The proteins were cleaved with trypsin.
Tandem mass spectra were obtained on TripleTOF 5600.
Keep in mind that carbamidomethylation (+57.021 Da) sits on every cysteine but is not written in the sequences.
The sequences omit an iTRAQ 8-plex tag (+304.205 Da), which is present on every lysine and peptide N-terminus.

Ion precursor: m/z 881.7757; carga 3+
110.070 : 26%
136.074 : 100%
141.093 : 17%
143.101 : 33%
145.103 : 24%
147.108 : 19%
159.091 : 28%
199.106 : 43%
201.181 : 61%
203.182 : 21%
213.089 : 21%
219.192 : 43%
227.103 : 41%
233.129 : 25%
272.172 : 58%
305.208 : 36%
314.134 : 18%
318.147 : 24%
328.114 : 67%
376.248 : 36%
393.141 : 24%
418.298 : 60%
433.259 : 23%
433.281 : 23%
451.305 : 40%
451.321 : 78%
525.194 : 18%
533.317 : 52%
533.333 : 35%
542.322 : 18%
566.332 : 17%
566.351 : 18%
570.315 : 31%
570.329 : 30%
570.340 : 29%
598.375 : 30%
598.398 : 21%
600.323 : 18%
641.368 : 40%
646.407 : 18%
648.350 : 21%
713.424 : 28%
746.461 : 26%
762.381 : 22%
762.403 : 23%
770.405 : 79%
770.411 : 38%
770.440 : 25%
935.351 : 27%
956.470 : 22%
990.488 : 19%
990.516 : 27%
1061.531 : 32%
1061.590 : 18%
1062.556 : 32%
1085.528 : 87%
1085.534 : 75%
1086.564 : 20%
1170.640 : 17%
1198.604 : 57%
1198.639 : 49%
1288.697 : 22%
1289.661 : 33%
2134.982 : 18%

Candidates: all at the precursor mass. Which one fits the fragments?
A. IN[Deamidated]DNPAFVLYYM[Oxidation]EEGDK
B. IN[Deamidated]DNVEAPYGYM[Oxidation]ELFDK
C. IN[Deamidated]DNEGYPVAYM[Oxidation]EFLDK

B.

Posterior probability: 98%
What each peak is:
mz,ion
136.074,immonium Y
318.147,internal PYG
418.298,b1
451.321,y1
533.317,b2
566.351,y2
648.350,b3
713.424,y3
762.403,b4
990.516,b6
1061.531,b7
1085.534,y6-17